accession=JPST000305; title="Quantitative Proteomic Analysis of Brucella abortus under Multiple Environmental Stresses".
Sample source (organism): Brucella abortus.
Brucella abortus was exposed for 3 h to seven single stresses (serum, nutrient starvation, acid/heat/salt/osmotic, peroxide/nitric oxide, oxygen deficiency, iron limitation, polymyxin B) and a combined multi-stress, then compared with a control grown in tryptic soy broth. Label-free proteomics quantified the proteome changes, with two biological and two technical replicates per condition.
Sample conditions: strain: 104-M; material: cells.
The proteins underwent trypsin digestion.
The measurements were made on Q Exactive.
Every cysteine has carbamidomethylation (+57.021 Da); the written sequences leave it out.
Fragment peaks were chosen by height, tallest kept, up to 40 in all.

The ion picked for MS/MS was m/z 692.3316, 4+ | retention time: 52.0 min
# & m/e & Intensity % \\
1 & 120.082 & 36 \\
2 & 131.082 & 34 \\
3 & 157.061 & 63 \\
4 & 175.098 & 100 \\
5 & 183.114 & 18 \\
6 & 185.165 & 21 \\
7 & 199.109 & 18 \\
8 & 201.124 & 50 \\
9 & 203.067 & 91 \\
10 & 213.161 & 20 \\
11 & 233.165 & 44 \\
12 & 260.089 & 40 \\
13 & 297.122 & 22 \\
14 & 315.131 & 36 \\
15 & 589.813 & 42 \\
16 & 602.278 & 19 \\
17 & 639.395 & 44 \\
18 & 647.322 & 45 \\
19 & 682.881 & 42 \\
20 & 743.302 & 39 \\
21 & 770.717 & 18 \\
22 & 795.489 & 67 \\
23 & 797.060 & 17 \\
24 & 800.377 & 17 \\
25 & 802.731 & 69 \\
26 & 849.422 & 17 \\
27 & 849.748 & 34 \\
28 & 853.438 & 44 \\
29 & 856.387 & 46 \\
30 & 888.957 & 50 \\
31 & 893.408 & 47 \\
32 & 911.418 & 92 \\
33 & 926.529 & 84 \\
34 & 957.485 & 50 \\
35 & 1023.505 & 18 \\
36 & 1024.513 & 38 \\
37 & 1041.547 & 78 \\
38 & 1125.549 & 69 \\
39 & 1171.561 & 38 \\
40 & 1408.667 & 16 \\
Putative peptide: SDGTPTYMHAVVVDDHDMGVTHIIR (near certain)
Formula: C118H184N34O39S2
Mass error: +2.6 ppm
Matched intensity: 46%
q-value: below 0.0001
Protein: Glutamate--tRNA ligase 2 (gltX2, Q57CZ2)
Measured neutral mass: 2765.297 Da
Residues the ladder does not order: S1-D2, P5-M8, G19-V20, T21-R25
Matched peaks:
mz,ion
183.11,VT-H2O internal
199.11,TP internal
201.12,VT internal
203.07,b2+
260.09,b3+
589.81,y10++
639.40,y5+
647.32,y11++
795.49,y7+
802.73,y21+++
853.44,y15++
888.96,y16++
926.53,y8+
957.49,y17++
1041.55,y9+
1408.67,y12+